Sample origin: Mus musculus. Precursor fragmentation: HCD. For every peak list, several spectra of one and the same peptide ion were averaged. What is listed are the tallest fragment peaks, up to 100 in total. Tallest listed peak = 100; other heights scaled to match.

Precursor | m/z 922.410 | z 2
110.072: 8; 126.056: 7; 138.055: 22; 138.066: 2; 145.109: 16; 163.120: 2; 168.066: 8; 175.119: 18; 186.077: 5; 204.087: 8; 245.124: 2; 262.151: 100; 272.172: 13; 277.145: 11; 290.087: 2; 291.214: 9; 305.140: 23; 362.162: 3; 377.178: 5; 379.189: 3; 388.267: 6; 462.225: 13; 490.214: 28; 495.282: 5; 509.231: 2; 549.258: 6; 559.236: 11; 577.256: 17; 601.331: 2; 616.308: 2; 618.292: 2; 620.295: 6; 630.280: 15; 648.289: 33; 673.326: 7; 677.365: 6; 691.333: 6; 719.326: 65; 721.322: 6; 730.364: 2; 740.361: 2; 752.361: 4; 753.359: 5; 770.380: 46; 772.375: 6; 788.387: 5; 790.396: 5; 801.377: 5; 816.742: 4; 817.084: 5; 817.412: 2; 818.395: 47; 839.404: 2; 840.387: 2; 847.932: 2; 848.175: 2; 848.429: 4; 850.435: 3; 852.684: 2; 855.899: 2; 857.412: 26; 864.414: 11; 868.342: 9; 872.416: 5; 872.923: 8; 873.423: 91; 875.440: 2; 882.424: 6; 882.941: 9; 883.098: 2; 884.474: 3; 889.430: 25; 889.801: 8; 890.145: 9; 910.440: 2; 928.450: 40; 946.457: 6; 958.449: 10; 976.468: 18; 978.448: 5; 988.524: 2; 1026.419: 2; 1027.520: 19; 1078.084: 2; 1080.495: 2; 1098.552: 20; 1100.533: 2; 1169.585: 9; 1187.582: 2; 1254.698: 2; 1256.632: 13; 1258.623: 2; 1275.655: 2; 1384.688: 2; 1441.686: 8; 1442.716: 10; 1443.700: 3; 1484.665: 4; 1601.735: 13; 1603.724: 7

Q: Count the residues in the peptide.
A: The peptide has 17 residues.

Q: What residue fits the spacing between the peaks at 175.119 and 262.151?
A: Difference 87.032, in line with serine (S) (residue mass 87.032).

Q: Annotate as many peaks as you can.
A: 175.119 (y1 +R), 262.151 (y2 +S), 377.178 (y3 +D), 1026.419 (y10), 305.140 (b1 +[+144.1021]-C[+57.0215]), 362.162 (b2 +G), 577.256 (b4 +QS), 648.289 (b5 +A), 719.326 (b6 +A), 818.395 (b7 +V), 889.430 (b8 +A), 976.468 (b9 +S), 245.124 (y2-NH3), 616.308 (y6-H3PO4), 673.326 (y7-H3PO4), 770.380 (y8-H3PO4), 857.412 (y9-H3PO4), 928.450 (y10-H3PO4), 1027.520 (y11-H3PO4), 1098.552 (y12-H3PO4), 1256.632 (y14-H3PO4), 1384.688 (y15-H3PO4), 559.236 (b4-H2O), 630.280 (b5-H2O), 958.449 (b9-H2O), 277.145 (a1), 462.225 (a3), 549.258 (a4), 620.295 (a5), 691.333 (a6), 790.396 (a7), 873.423 (p-H3PO4++), 145.109 (whole tag)

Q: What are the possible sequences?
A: [+144.1021]-C[+57.0215]GQSAAVASPGGS[+79.9663]IDSR [0.99]

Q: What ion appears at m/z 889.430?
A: Ion b8 is the peak at m/z 889.430: the first 8 residues (CGQSAAVA), charge 1+.

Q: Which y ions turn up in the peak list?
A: y1, y2, y3 and y10.

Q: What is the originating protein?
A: Filamin-A (Flna, Q8BTM8), residues 8 to 24.

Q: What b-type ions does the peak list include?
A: b1, b2, b4, b5, b6, b7, b8 and b9.